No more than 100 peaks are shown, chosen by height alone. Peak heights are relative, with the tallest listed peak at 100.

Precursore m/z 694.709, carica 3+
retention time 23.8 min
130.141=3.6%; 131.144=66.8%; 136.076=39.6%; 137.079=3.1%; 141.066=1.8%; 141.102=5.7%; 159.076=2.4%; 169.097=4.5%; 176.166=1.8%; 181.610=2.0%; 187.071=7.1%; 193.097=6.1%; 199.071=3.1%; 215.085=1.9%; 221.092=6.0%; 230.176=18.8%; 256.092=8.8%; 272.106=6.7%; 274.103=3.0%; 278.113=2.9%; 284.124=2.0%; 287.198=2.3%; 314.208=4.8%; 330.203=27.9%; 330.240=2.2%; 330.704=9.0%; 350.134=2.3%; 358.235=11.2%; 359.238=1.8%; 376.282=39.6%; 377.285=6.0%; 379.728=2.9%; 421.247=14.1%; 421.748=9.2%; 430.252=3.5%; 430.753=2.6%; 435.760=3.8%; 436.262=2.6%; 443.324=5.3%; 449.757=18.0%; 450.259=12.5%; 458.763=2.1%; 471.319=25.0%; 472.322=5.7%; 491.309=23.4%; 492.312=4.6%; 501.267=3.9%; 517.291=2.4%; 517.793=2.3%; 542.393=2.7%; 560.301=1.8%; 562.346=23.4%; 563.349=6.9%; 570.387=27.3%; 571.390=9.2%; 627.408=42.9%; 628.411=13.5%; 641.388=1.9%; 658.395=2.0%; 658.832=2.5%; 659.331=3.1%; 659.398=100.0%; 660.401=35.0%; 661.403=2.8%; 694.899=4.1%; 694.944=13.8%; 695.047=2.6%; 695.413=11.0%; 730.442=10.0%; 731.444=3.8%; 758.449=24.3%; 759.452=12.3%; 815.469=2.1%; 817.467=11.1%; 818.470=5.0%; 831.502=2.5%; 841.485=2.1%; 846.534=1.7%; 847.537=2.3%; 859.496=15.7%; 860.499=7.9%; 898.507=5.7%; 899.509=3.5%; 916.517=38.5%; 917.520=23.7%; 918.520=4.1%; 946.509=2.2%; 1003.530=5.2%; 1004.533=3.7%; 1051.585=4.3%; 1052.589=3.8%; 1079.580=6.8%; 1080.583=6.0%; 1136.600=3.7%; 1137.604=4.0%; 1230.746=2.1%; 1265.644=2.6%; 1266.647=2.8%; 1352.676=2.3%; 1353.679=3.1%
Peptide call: [+229.1629]-GAIVGMTGYGESAPADK[+229.1629] (0.99)
Calculated monoisotopic mass: 2081.0869 Da | Explained intensity: 83% | Bond coverage: 16 of 16 | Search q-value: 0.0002 | Observed mass: 2081.105 Da
Peak labels: 130.141 = tag reporter; 131.144 = tag reporter; 136.076 = imm Y; 137.079 = imm Y isotope; 141.066 = TG-18 internal; 141.102 = AP-28 internal; 159.076 = TG internal; 169.097 = AP internal; 187.071 = GE internal; 193.097 = GY-28 internal; 221.092 = GY internal; 256.092 = GES-18 internal; 274.103 = GES internal; 278.113 = GYG internal; 284.124 = PAD internal; 287.198 = b1; 330.203 = y4^2; 330.240 = a2; 330.704 = y4^2 isotope; 350.134 = YGE internal; 358.235 = b2; 359.238 = b2 isotope; 376.282 = y1; 377.285 = y1 isotope; 443.324 = a3; 471.319 = b3; 472.322 = b3 isotope; 491.309 = y2; 492.312 = y2 isotope; 542.393 = a4; 562.346 = y3; 563.349 = y3 isotope; 570.387 = b4; 571.390 = b4 isotope; 627.408 = b5; 628.411 = b5 isotope; 641.388 = y4-18; 659.398 = y4; 660.401 = y4 isotope; 661.403 = y4 2nd isotope; 730.442 = y5; 731.444 = y5 isotope; 758.449 = b6; 759.452 = b6 isotope; 817.467 = y6; 818.470 = y6 isotope; 831.502 = a7; 841.485 = b7-18; 859.496 = b7; 860.499 = b7 isotope; 898.507 = b8-18; 899.509 = b8-18 isotope; 916.517 = b8; 917.520 = b8 isotope; 918.520 = b8 2nd isotope; 946.509 = y7; 1003.530 = y8; 1004.533 = y8 isotope; 1051.585 = a9; 1052.589 = a9 isotope; 1079.580 = b9; 1080.583 = b9 isotope; 1136.600 = b10; 1137.604 = b10 isotope; 1265.644 = b11; 1266.647 = b11 isotope; 1352.676 = b12; 1353.679 = b12 isotope

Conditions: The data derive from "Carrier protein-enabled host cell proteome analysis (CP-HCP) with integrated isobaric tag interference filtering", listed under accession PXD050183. The sample was taken from Escherichia coli. Conditions of this sample: strain: DH5-alpha; material: cell lysate digest; medium: LB broth. Protease used: trypsin. MS2 spectra: HCD, acquired on Orbitrap Fusion.